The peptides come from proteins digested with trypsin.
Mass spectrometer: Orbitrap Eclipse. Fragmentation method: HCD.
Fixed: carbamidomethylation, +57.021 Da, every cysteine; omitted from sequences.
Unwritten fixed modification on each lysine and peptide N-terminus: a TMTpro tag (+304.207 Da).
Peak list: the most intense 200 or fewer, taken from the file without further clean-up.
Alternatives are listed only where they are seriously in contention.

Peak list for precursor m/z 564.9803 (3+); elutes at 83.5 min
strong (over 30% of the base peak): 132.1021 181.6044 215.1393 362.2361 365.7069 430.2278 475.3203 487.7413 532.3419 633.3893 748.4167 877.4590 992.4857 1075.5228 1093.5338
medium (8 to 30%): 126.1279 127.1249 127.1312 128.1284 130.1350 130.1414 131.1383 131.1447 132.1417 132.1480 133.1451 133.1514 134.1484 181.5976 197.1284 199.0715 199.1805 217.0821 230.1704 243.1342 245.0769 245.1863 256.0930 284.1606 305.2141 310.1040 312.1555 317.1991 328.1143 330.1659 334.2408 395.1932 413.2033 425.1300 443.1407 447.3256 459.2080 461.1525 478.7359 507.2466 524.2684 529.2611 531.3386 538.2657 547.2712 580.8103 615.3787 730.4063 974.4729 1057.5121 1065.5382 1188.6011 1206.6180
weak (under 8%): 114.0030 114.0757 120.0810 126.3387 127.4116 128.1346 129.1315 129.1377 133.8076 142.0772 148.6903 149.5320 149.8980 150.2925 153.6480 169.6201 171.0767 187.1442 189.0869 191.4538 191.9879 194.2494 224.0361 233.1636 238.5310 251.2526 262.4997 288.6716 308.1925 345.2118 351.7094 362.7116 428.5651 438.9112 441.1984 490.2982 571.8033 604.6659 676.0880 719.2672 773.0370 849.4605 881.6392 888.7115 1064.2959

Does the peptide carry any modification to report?
Modifications to report: none.

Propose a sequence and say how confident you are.
GLGTDEDTLIEIL
Estimated confidence: 0.99

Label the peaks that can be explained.
126.1279: reporter ion, 127.1249: reporter ion, 127.1312: reporter ion, 128.1284: reporter ion, 128.1346: reporter ion, 129.1315: reporter ion, 129.1377: reporter ion, 130.1350: reporter ion, 130.1414: reporter ion, 131.1383: reporter ion, 131.1447: reporter ion, 132.1417: reporter ion, 132.1480: reporter ion, 133.1451: reporter ion, 133.1514: reporter ion, 134.1484: reporter ion, 187.1442: internal TL-CO, 189.0869: internal TD-CO, 197.1284: internal TL-H2O, 199.0715: internal TD-H2O, 215.1393: internal TL, 217.0821: internal TD, 243.1342: internal IE, 245.0769: internal DE, 245.1863: y2, 305.2141: whole tag, 312.1555: internal DTL-H2O, 330.1659: internal DTL, 334.2408: a1, 362.2361: b1, 447.3256: a2, 459.2080: internal EDTL, 461.1525: internal TDED, 475.3203: b2, 532.3419: b3, 615.3787: b4-H2O, 633.3893: b4, 730.4063: b5-H2O, 748.4167: b5, 849.4605: a6, 877.4590: b6, 974.4729: b7-H2O, 992.4857: b7, 1065.5382: a8, 1075.5228: b8-H2O, 1093.5338: b8, 1188.6011: b9-H2O, 1206.6180: b9

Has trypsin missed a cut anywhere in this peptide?
Zero missed sites.

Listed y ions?
y2.